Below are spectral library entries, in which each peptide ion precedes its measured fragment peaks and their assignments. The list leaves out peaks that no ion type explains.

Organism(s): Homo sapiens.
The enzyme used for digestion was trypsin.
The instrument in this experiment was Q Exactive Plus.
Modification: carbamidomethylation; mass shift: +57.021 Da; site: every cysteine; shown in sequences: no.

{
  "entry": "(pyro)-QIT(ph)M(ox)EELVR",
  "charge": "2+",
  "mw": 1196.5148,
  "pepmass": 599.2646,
  "MZ": [175.118, 197.128, 225.122, 274.186, 308.159, 387.269, 455.194, 516.312, 584.237, 627.342, 645.356, 728.395, 792.382],
  "abundance": [67, 21, 10, 39, 15, 41, 15, 53, 13, 13, 100, 13, 9],
  "ann": ["y1", "a2", "b2", "y2", "b3-H3PO4", "y3", "b4-H3PO4", "y4", "b5-H3PO4", "y5-H2O", "y5", "y6-CH4SO", "y6"]
}
Match probability: 0.99

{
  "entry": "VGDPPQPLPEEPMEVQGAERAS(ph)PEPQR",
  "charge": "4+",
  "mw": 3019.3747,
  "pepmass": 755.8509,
  "MZ": [175.119, 199.107, 201.106, 209.092, 227.102, 229.098, 261.088, 272.123, 323.170, 356.144, 358.142, 369.176, 400.228, 466.228, 533.309, 590.294, 594.289, 626.323, 639.288, 654.325, 694.801, 703.859, 752.845, 768.379, 804.421, 882.428, 931.415, 1059.990, 1159.559],
  "abundance": [8, 7, 6, 4, 30, 5, 4, 4, 33, 34, 15, 7, 35, 5, 18, 32, 66, 50, 25, 26, 14, 47, 16, 40, 53, 100, 47, 71, 27],
  "ann": ["y1", "internal PE-CO", "internal PM-CO", "internal PE-H2O", "internal PE", "internal PM", "internal ME", "b3", "internal PPQ", "internal PEE", "internal EPM", "b4", "y3", "b5", "internal PPQPL", "y11-H3PO4²⁺", "b6", "y5", "y11²⁺", "y12-H3PO4²⁺", "y12-NH3²⁺", "y13-H3PO4²⁺", "y13²⁺", "y14-H3PO4²⁺", "b8", "y16-H3PO4²⁺", "y16²⁺", "y19-H3PO4²⁺", "b11"]
}
Match probability: 0.99